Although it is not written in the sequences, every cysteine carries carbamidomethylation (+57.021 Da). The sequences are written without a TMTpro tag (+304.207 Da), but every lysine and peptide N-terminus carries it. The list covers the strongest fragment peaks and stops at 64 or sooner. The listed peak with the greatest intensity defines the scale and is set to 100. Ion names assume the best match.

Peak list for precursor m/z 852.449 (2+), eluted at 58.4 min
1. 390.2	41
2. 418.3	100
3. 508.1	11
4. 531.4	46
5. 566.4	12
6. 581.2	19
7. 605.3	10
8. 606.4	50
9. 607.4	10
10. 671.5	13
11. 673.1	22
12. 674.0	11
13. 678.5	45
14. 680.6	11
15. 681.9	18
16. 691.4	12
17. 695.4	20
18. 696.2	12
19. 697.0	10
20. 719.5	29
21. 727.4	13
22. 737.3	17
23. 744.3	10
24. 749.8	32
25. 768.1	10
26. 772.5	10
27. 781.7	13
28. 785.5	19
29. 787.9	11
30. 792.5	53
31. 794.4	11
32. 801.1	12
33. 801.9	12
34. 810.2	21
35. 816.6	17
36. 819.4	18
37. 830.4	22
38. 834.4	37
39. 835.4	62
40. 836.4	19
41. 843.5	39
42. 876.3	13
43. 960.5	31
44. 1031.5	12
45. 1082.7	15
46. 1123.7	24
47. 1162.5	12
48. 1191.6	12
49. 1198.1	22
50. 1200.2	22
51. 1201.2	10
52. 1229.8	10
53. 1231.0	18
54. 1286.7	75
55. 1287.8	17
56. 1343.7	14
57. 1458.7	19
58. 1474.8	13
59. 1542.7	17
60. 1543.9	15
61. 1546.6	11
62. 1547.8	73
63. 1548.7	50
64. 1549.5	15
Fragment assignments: y9 = 960.5, y10 +Y = 1123.7, y11 +Y = 1286.7, b1 +I = 418.3, b2 +Y = 581.2, b3 +Y = 744.3, b6 +GTE = 1031.5, b9 +AQI = 1343.7, a1 = 390.2, parent-H2O++ = 843.5, y11 M+1 = 1287.8
Possible peptides:
1. IYYGTEAQIGER	secure, 99%
Molecular formula: C70[13C]7H119N17[15N]2O24 | Taxon: Mus musculus

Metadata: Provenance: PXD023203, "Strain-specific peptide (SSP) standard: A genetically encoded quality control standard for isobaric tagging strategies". The sample comes from Mus musculus. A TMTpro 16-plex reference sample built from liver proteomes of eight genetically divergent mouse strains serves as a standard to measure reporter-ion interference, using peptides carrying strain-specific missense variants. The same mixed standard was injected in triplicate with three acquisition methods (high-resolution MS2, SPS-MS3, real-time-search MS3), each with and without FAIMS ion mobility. Experimental condition: material: liver; mixed channels: liver from 8 mouse strains (129S1/SvImJ, A/J, C57BL/6J, CAST/EiJ, NOD/ShiLtJ, NZO/HlLtJ, PWK/PhJ, WSB/EiJ). Protein cleavage by trypsin. MS/MS on Orbitrap Eclipse, fragmentation by CID. Fragment m/z values are accurate only to about 0.5.